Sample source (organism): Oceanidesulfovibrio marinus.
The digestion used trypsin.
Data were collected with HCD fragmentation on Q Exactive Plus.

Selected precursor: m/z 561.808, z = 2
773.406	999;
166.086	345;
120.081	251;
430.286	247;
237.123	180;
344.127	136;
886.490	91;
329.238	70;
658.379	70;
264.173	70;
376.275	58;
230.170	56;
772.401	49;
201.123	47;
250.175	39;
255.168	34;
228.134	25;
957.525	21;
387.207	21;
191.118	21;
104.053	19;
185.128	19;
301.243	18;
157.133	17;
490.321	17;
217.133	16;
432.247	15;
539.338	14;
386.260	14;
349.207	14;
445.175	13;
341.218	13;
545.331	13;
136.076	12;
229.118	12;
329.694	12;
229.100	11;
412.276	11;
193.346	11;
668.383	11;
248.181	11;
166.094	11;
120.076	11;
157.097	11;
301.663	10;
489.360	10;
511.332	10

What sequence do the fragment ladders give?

Precursor at m/z 561.808 and 2+, hence neutral mass 1121.601 Da.

b series, N-terminal residue first, counted from a proton (1.007):
b1 329.238: +328.231 = V with the terminal +229.16
b2 430.286: +101.048 = T
b4 658.379: +228.093 = tentatively D + L/I, or E + V, or M + P, or N + N, order unknown
b5 773.406: +115.027 = D
b6 886.490: +113.084 = L/I
b7 957.525: +71.035 = A
Step from the final b ion to the whole peptide (MH+ - H2O): 147.07 = F

Combined: (tmt)-VT{228.093}DLAF. These steps give only the mass of each gap. Read L as L or I.

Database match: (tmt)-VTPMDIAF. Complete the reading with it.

PM accounts for the 228.093 gap (calc. 228.093).
Calculated mass 1121.599 Da; observed 1121.601 Da.

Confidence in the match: almost certain
Peak identities: {"immonium M": 104.053, "immonium F": 120.081, "internal-IA-CO": 157.133, "y1": 166.086, "internal-IA": 185.128, "internal-DI-CO": 201.123, "internal-PM": 229.100, "internal-DI": 229.118, "tag ion": 230.170, "y2": 237.123, "a1": 301.243, "b1": 329.238, "internal-PMD": 344.127, "b2-H2O": 412.276, "b2": 430.286, "internal-TPMD": 445.175, "b4": 658.379, "b5": 773.406, "b6": 886.490, "b7": 957.525}